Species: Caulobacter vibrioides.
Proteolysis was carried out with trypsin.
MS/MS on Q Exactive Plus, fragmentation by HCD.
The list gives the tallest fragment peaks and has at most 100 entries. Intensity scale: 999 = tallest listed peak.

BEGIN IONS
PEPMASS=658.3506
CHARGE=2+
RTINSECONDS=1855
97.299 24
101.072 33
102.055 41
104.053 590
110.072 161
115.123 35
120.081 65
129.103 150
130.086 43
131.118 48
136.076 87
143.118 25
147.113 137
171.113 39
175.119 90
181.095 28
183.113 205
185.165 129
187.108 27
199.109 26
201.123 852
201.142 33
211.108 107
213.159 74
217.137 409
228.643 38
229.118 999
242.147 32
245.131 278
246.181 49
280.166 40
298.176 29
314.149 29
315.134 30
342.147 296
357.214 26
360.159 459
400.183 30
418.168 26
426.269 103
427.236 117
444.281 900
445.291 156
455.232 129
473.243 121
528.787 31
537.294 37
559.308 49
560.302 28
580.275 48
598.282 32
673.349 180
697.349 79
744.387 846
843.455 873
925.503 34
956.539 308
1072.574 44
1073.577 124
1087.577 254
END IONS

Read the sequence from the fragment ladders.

Precursor m/z = 658.3506, charge = 2+, neutral mass = 1314.687 Da.

For the y series, read from the C-terminus and start from water plus a proton (19.018):
y1 147.113: +128.095 = K
y2 246.181: +99.068 = V
y4 444.281: +198.100 = a gap that could be P + T
y5 559.308: +115.027 = D
y6 673.349: +114.041 = N
y7 744.387: +71.038 = A
y8 843.455: +99.068 = V
y9 956.539: +113.084 = L/I
y10 1087.577: +131.038 = M
What is left from the last y ion to MH+: 228.12 = a gap that could be D + L/I, or E + V

Starting from a proton (1.007), the b series reads from the N-terminus:
b2 229.118: +228.111 = a gap that could be D + L/I, or E + V, or M + P
b3 360.159: +131.041 = M
b4 473.243: +113.084 = L/I

Putting the steps together: [228.111 Da]MLVAND[198.100 Da]VK. This is not a full sequence. L stands for leucine or isoleucine, which have the same mass.

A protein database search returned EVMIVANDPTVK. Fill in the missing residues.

- EV: calculated 228.111, observed 228.111
- PT: calculated 198.100, observed 198.100
The peptide's calculated mass is 1314.685 Da.

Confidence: 99%
Fragment ions: 147.113 [y1], 246.181 [y2], 444.281 [y4], 559.308 [y5], 673.349 [y6], 744.387 [y7], 843.455 [y8], 956.539 [y9], 1087.577 [y10], 229.118 [b2], 360.159 [b3], 473.243 [b4], 129.103 [y1-H2O], 130.086 [y1-NH3], 426.269 [y4-H2O], 211.108 [b2-H2O], 342.147 [b3-H2O], 455.232 [b4-H2O], 102.055 [a1], 201.123 [a2], 143.118 [int(VA-CO)], 171.113 [int(VA)], 181.095 [int(PT-H2O)], 185.165 [int(IV-CO)], 199.109 [int(PT)], 213.159 [int(IV)], 217.137 [int(MI-CO)], 245.131 [int(MI)], 280.166 [int(PTV-H2O)], 298.176 [int(PTV)], 400.183 [int(VAND)], 104.053 [imm M]